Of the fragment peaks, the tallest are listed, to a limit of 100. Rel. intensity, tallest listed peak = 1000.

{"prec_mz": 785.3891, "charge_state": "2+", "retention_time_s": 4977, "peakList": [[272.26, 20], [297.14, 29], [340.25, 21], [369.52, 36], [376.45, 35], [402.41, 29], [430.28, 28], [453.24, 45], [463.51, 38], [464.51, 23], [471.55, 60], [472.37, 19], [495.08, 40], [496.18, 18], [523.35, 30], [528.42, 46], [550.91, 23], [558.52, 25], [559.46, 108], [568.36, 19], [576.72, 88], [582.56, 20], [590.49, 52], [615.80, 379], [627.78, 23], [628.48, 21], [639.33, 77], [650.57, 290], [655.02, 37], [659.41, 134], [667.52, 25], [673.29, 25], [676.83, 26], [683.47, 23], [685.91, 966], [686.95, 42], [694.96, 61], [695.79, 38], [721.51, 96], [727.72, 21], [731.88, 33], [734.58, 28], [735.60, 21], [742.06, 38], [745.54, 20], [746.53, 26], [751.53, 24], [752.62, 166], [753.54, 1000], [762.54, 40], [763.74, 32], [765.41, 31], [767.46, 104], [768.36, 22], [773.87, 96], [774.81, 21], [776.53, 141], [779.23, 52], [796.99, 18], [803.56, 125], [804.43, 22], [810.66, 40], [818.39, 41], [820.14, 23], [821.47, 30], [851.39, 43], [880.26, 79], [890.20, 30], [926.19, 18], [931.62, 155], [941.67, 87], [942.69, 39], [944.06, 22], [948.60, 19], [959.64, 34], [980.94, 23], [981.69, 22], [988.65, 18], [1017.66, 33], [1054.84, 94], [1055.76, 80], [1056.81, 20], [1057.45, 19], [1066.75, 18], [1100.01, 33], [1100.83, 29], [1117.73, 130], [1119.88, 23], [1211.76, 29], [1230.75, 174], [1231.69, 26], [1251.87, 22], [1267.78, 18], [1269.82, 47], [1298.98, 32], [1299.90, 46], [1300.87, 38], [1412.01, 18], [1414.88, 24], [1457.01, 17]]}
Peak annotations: 340.25 is y(3), 639.33 is y(6), 767.46 is y(7), 1269.82 is y(12), 590.49 is b(4), 803.56 is b(6), 931.62 is b(7), 988.65 is b(8), 1117.73 is b(9), 1230.75 is b(10), 776.53 is parent-H2O^2, 768.36 is y(7) 13C, 804.43 is b(6) 13C, 1231.69 is b(10) 13C
Best match: (tmt)-ASAMNVQGELSAY, confident, 99%
Mass error: -4.5 ppm
Bonds covered: 7 of 12
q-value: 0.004
Termini: one end was not made by the enzyme

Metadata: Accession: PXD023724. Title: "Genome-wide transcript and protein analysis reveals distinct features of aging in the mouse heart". Taxon: Mus musculus. The sample: strain: Diversity Outbred; material: heart; mixed in run: 10 mice of ages 6, 12 and 18 months, both sexes. Digest: trypsin. The spectra come from Orbitrap Fusion, and fragmentation was by CID. Fragment masses are of low resolution, good to about 0.5 m/z.